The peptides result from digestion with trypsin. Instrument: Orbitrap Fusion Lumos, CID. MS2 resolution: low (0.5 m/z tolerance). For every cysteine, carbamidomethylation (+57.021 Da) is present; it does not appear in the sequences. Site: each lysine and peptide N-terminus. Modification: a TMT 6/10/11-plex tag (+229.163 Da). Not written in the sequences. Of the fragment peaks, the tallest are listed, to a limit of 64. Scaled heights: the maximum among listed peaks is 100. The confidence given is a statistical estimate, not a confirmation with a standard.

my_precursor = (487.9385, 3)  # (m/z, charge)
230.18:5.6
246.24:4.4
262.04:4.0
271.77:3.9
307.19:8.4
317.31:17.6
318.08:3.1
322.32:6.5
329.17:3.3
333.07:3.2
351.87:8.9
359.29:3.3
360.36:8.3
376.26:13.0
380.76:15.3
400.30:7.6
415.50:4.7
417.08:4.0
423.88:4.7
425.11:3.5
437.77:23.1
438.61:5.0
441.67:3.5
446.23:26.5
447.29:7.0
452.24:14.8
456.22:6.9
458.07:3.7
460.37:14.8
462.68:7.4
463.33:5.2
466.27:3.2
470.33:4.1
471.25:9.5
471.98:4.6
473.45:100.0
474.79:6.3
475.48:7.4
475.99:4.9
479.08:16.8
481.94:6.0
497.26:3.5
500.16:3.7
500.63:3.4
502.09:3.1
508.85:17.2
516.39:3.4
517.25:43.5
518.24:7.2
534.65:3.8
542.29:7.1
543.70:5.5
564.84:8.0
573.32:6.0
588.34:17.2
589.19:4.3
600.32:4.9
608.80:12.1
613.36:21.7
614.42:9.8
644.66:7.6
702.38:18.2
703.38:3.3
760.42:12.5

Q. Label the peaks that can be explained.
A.
246.24 → y2
317.31 → y3
446.23 → y4
517.25 → y5
588.34 → y6
702.38 → y7
351.87 → y7++
542.29 → b3
613.36 → b4
307.19 → b4++
760.42 → b5
380.76 → b5++
437.77 → b6++
473.45 → b7++
508.85 → b8++
608.80 → b10++
447.29 → y4 isotope
518.24 → y5 isotope
589.19 → y6 isotope
614.42 → b4 isotope
703.38 → y7 isotope

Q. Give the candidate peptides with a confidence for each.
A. AIQAFNAAEAAR
Posterior probability: 99%